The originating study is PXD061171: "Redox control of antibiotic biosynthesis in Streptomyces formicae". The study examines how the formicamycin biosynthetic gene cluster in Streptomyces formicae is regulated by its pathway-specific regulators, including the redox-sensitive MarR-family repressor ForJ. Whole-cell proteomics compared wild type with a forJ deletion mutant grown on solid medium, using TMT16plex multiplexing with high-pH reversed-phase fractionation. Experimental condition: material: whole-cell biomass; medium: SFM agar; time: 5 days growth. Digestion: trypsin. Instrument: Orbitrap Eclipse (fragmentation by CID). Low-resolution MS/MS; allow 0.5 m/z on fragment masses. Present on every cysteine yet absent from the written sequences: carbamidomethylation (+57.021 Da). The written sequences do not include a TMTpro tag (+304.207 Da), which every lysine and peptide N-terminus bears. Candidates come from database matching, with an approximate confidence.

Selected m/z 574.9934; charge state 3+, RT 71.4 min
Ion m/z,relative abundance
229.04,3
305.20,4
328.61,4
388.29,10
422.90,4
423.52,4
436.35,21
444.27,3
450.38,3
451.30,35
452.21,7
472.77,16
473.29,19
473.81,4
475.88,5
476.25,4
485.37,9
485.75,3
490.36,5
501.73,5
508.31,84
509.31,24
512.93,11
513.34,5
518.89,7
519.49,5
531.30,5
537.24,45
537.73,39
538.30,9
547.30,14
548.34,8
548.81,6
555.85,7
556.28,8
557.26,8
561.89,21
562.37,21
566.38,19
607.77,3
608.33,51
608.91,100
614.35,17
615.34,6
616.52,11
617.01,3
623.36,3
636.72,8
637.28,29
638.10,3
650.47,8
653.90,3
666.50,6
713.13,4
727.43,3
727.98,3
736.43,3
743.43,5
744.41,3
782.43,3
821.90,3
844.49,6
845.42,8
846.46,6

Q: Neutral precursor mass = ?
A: By the relation M = (m/z − 1.00728) × 3, M is 1721.958 Da.

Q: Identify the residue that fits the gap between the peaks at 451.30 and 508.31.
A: It works out to 57.01, which fits glycine (G) (residue mass 57.02).

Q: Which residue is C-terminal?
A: That is lysine (K).

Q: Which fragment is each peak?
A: y1 +K (451.30), y2 +G (508.31), y4 +AA (650.47), y10++ (617.01), b5 (845.42), b6++ +V (472.77), b7++ +E (537.24), b9++ +AA (608.33), b10++ +G (637.28), y3-NH3 (562.37), y1 13C (452.21), y2 13C (509.31)

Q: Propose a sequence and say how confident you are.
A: WDPAAVEAAGK (prob. 0.99)

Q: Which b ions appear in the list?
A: b5, b6, b7, b9 and b10.